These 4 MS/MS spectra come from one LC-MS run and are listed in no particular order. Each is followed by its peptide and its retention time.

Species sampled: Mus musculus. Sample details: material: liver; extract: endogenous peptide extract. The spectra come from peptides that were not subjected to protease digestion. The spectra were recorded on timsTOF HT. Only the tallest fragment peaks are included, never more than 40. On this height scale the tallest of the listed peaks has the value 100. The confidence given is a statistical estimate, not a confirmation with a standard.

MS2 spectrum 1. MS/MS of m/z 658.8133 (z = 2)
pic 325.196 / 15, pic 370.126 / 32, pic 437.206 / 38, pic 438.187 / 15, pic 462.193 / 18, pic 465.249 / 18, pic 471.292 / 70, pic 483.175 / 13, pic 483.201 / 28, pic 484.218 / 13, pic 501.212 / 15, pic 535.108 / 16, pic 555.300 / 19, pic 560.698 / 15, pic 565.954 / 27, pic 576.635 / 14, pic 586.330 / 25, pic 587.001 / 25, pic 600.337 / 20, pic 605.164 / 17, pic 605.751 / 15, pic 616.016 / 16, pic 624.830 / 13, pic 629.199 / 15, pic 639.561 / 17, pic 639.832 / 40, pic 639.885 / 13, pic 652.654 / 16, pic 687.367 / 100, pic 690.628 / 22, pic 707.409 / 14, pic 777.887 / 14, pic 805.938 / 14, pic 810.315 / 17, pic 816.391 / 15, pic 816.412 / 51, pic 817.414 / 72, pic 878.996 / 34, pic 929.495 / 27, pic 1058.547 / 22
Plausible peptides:
- EEELESEPGVAK (confidence 99%)
Ions assigned:
- b3-H2O, 370.13
- y9^2, 465.25
- y5, 471.29
- b4-H2O, 483.20
- b4, 501.21
- y6, 600.34
- y7, 687.37
- y8, 816.41
- y9, 929.50
- y10, 1058.55
Eluted at 12.3 min

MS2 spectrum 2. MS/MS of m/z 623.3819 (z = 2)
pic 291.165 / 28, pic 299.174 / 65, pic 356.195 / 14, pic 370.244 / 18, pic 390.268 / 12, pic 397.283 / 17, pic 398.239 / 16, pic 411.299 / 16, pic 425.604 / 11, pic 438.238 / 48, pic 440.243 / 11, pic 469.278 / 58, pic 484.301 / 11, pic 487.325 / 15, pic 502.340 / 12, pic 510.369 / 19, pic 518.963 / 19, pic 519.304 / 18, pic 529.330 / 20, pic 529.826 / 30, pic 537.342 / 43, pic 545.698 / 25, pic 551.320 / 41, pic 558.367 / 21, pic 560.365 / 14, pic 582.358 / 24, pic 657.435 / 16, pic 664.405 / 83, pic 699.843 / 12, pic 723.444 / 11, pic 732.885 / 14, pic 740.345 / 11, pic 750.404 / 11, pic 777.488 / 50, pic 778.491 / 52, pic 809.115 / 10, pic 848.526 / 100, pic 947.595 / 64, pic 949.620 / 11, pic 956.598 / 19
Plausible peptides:
- LGQVAILLFKSG (confidence 99%)
Ions assigned:
- y3, 291.17
- b3, 299.17
- int GQVA, 356.20
- a4, 370.24
- int VAIL, 397.28
- b4, 398.24
- int AILL, 411.30
- y4, 438.24
- b5, 469.28
- int ILLF, 487.33
- int LLFK, 502.34
- y10-H2O^2, 529.33
- y5, 551.32
- b6, 582.36
- y6, 664.41
- y7, 777.49
- y8, 848.53
- y9, 947.60
Eluted at 43.4 min

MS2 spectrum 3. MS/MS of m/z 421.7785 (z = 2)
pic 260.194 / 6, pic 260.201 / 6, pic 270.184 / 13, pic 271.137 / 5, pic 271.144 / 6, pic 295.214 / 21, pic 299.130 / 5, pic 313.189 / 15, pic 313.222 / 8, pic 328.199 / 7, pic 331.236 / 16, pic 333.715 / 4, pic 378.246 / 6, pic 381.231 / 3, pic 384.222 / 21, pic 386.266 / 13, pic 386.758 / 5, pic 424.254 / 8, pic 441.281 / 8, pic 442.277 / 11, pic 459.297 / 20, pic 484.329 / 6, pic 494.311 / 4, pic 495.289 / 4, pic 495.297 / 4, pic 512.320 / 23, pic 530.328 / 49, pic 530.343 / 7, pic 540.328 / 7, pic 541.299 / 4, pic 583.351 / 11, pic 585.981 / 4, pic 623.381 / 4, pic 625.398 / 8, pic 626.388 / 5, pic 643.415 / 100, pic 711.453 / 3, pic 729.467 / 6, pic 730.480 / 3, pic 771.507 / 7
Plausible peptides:
- AKLAQAKL (confidence 99%)
Ions assigned:
- y2, 260.19
- int AQA, 271.14
- b3-H2O, 295.21
- int LAQ, 313.19
- b3, 313.22
- int QAK, 328.20
- y3, 331.24
- int LAQA, 384.22
- y4-H2O, 441.28
- y4, 459.30
- b5-H2O, 494.31
- b5-NH3, 495.29
- b5, 512.32
- y5, 530.33
- b6, 583.35
- y6-NH3, 626.39
- y6, 643.42
- b7, 711.45
- y7, 771.51
Eluted at 10.1 min

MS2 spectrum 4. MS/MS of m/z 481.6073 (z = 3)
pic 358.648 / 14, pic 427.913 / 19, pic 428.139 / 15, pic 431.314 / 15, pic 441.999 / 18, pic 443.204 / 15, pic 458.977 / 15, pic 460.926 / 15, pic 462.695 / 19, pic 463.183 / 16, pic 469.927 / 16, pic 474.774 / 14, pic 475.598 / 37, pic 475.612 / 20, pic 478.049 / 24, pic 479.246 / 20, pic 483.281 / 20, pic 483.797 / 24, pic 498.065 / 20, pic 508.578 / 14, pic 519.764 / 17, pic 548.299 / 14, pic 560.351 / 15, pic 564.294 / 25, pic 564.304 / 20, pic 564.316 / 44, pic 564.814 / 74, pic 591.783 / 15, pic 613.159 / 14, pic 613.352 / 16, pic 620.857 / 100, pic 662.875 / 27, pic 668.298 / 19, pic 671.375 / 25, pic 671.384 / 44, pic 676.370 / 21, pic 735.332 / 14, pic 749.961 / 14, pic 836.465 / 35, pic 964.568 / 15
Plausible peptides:
- TTIYKEFEKRK (confidence 99%)
Ions assigned:
- y3, 431.31
- p-H2O^3, 475.60
- b4, 479.25
- y4, 560.35
- y8^2, 564.32
- y9^2, 620.86
- y10-NH3^2, 662.88
- y10^2, 671.38
- y6, 836.47
- y7, 964.57
Eluted at 9.5 min